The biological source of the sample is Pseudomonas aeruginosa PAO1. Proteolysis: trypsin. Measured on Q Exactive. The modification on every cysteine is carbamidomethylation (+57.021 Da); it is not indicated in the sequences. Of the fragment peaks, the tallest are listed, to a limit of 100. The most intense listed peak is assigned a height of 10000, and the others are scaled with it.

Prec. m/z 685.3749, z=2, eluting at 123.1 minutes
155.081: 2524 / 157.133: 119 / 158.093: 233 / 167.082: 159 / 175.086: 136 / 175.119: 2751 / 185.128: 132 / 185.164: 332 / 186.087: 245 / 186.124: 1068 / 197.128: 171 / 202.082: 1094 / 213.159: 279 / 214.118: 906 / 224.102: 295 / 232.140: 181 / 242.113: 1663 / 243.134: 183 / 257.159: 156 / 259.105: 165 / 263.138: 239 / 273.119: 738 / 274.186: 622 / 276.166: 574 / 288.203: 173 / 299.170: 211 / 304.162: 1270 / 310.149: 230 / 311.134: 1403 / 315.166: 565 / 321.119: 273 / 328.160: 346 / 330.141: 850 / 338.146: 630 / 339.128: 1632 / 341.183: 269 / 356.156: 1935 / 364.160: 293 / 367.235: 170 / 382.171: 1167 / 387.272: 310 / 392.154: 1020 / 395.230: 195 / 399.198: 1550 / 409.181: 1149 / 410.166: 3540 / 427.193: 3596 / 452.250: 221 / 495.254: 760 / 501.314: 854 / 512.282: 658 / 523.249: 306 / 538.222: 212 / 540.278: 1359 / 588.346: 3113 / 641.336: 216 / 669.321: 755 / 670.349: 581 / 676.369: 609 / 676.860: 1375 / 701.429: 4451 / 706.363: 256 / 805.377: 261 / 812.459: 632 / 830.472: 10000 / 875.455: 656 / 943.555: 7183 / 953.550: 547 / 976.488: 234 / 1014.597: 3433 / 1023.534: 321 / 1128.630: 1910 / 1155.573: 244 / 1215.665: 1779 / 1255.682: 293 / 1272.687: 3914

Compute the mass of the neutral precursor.
Evaluating 2 × (m/z − 1.00728) gives 1368.735 Da.

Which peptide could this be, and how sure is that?
PGSNAIEISNLVR, probability 0.99

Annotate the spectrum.
y7 (830.472), y8 (943.555), y6 (701.429), y12 (1272.687), b5 (427.193), b5-NH3 (410.166), y9 (1014.597), y5 (588.346), y1 (175.119), b2 (155.081), b4 (356.156), y10 (1128.630), y11 (1215.665), b3 (242.113), b4-NH3 (339.128), a5 (399.198), precursor-NH3++ (676.860), b6 (540.278), b5-H2O (409.181), internal SN (202.082), a3 (214.118), y4 (501.314), internal GSNA (330.141), b7 (669.321), internal SNA (273.119), a6 (512.282), y7-H2O (812.459), b4-H2O (338.146), y2 (274.186), precursor-H2O++ (676.369), internal ISN (315.166), a4 (328.160), internal LV-CO (185.164), y3 (387.272), b6-NH3 (523.249), b3-H2O (224.102), internal LV (213.159), internal NA (186.087), y1-NH3 (158.093), internal NAI (299.170), internal IE (243.134), internal GSN (259.105), y2-NH3 (257.159), internal AI (185.128), internal AI-CO (157.133)

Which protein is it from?
Efflux pump membrane transporter (mexF, Q9I0Y8), residues 298 to 310.

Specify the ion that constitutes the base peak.
That's y7 at m/z 830.472, in other words the last 7 residues (EISNLVR), charge 1+.